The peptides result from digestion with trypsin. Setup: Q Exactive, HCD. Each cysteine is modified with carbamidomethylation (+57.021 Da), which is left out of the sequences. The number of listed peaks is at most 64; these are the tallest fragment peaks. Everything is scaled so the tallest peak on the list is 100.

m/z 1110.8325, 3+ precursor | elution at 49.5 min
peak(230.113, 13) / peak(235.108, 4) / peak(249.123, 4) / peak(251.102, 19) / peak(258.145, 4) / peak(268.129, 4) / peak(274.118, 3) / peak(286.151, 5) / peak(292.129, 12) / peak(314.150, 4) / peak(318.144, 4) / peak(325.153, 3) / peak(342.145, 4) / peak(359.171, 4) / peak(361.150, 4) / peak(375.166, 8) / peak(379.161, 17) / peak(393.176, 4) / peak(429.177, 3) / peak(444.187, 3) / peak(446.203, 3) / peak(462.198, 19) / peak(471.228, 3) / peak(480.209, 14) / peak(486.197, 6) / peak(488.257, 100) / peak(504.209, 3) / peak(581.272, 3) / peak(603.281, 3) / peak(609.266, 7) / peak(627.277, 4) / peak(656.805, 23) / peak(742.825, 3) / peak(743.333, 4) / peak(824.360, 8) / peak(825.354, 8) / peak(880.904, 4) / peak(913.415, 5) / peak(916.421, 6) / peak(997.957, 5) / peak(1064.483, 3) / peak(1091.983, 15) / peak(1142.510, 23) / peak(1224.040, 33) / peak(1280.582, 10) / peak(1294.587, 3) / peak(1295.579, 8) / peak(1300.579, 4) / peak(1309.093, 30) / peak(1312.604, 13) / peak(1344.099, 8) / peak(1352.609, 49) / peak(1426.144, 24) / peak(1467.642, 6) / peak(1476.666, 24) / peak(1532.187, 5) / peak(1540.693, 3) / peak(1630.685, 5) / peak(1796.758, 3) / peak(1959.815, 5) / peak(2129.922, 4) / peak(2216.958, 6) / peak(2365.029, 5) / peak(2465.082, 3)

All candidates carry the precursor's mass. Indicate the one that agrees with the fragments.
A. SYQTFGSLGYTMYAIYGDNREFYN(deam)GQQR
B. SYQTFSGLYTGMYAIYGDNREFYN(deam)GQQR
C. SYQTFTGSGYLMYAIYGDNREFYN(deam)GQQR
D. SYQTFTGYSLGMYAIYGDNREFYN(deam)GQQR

Chosen: B (SYQTFSGLYTGMYAIYGDNREFYN(deam)GQQR). b and y ions that find a matching peak: 20 for A, 23 for B, 18 for C and 19 for D.

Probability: 99%
Matched peaks:
y4 488.257
y5 +N(deam) 603.281
y7 +FY 913.415
y10 +NRE 1312.604
y10++ 656.805
y12++ +GD 742.825
y13++ +Y 824.360
y14++ +I 880.904
y15++ +A 916.421
y16++ +Y 997.957
y18++ +GM 1091.983
y19++ +T 1142.510
y20++ +Y 1224.040
y21++ +L 1280.582
y22++ +G 1309.093
y23++ +S 1352.609
y24++ +F 1426.144
y25++ +T 1476.666
y26++ +Q 1540.693
b2 +SY 251.102
b3 +Q 379.161
b4 +T 480.209
b5 +F 627.277
y2-NH3 286.151
y4-NH3 471.228
y6-NH3++ 375.166
y10-H2O 1294.587
y10-NH3 1295.579
y13-NH3 1630.685
y22-NH3++ 1300.579
y23-NH3++ 1344.099
y26-NH3++ 1532.187
b3-H2O 361.150
b4-H2O 462.198
b5-H2O 609.266
int(QT) 230.113
int(FS) 235.108
int(TF) 249.123
int(SGL) 258.145
int(YQ) 292.129
int(YQT) 393.176
y12++ isotope 743.333